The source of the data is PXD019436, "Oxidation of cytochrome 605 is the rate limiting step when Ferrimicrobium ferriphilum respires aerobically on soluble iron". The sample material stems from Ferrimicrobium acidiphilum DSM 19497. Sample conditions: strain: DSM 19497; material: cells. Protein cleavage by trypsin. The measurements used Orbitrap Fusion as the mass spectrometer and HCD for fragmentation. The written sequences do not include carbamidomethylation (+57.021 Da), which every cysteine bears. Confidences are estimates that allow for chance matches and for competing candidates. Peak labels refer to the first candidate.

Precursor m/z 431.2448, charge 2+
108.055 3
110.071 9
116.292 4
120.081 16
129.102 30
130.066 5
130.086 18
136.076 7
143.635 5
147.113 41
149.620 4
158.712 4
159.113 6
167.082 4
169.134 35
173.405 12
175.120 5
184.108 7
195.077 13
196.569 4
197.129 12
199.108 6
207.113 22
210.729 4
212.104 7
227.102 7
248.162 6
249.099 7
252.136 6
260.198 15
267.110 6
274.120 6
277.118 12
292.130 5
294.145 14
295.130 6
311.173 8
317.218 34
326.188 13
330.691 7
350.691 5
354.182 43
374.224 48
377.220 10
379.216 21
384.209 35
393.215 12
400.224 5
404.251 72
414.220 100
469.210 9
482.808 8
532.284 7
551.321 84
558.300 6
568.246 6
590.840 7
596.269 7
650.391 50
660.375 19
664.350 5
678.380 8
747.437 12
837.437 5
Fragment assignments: 120.081 is Imm-F, 129.102 is y1-H2O, 130.086 is y1-NH3, 147.113 is y1, 169.134 is int. PV-CO, 184.108 is a2, 195.077 is b2-NH3, 197.129 is int. PV, 212.104 is b2, 260.198 is y2, 274.120 is int. FSG-H2O, 292.130 is int. FSG, 294.145 is b3-NH3, 311.173 is b3, 317.218 is y3, 374.224 is y7^2+, 404.251 is y4, 551.321 is y5, 650.391 is y6, 747.437 is y7
Peptide: NPVFSGLK
Conf.: 0.99
Chemical formula: C40H64N10O11; Precursor mass error: -0.6 ppm; Backbone bonds with an ion: 7 of 7; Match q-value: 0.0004; Organism: Ferrimicrobium acidiphilum; Neutral mass: 860.475 Da